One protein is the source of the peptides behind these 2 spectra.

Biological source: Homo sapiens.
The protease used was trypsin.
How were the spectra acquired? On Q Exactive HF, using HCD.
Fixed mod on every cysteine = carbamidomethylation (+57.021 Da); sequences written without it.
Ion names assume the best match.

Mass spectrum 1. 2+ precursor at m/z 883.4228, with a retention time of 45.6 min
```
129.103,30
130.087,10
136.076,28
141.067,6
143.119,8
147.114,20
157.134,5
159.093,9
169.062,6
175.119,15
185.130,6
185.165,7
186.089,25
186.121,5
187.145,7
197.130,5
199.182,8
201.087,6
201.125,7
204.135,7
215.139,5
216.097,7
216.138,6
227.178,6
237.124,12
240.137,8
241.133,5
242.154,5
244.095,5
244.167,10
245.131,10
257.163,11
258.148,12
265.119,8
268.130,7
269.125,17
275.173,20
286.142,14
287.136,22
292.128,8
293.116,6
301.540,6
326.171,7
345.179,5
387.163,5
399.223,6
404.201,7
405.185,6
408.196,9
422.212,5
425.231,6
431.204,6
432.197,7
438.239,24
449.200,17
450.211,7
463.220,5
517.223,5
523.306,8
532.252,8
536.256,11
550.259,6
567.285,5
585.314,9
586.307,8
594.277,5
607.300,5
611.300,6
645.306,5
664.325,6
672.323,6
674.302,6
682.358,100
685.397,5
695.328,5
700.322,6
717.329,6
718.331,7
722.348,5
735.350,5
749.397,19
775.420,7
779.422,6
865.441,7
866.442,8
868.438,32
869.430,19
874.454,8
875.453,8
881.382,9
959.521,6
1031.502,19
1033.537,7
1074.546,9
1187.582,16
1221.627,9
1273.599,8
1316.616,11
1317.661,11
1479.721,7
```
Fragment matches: 147.114 y1+ | 275.173 y2+ | 438.239 y3+ | 585.314 y4+ | 682.358 y5+ | 868.438 y6+ | 1031.502 y7+ | 1187.582 y8+ | 1479.721 y10+ | 186.089 b2+ | 287.136 b3+ | 129.103 y1-H2O+ | 130.087 y1-NH3+ | 257.163 y2-H2O+ | 258.148 y2-NH3+ | 169.062 b2-NH3+ | 269.125 b3-H2O+ | 432.197 b4-H2O+ | 717.329 b6-H2O+ | 881.382 b7-NH3+ | 408.196 internal PFY | 536.256 internal PFYQ | 594.277 internal YWPF | 136.076 Imm-Y | 159.093 Imm-W
Potential peptides:
1. ANTYEK(fo)YWPFYQK	0.90

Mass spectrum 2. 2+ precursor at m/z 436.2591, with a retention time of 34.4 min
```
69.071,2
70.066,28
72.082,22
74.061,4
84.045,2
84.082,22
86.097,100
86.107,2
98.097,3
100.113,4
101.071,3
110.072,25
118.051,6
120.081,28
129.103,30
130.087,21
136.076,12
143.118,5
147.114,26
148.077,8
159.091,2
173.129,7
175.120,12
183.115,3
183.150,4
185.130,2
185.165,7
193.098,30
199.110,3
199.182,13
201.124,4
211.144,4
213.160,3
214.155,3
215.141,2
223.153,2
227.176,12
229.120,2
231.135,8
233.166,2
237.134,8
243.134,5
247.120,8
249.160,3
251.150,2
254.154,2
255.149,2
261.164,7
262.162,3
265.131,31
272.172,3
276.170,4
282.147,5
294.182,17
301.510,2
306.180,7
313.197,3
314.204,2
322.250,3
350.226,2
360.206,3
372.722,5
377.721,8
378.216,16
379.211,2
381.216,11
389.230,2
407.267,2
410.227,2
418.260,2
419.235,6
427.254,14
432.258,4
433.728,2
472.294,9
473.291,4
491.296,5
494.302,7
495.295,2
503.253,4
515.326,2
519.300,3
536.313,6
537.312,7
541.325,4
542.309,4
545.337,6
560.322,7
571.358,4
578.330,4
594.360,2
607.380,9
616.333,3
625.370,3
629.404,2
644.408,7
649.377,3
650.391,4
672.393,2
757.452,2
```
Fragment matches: 147.114 y1+ | 294.182 y2+ | 381.216 y3+ | 494.302 y4+ | 607.380 y5+ | 372.722 y6++ | 265.131 b2+ | 378.216 b3+ | 491.296 b4+ | 578.330 b5+ | 129.103 y1-H2O+ | 130.087 y1-NH3+ | 276.170 y2-H2O+ | 247.120 b2-H2O+ | 360.206 b3-H2O+ | 473.291 b4-H2O+ | 560.322 b5-H2O+ | 237.134 a2+ | 427.254 precursor-H2O++ | 173.129 internal IS-CO | 183.115 internal IS-H2O | 199.182 internal II-CO | 201.124 internal IS | 227.176 internal II | 251.150 internal HI | 72.082 Imm-V | 84.082 Imm-K-NH3 | 86.097 Imm-L/I | 110.072 Imm-H | 120.081 Imm-F
Potential peptides:
1. (fo)-VHIISFK	0.85

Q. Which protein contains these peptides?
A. Glycine amidinotransferase, mitochondrial (GATM, P50440).

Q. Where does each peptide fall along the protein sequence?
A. ANTYEKYWPFYQK (97-109), VHIISFK (291-297).

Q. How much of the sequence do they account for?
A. Of 423 residues, they cover 20 (5%).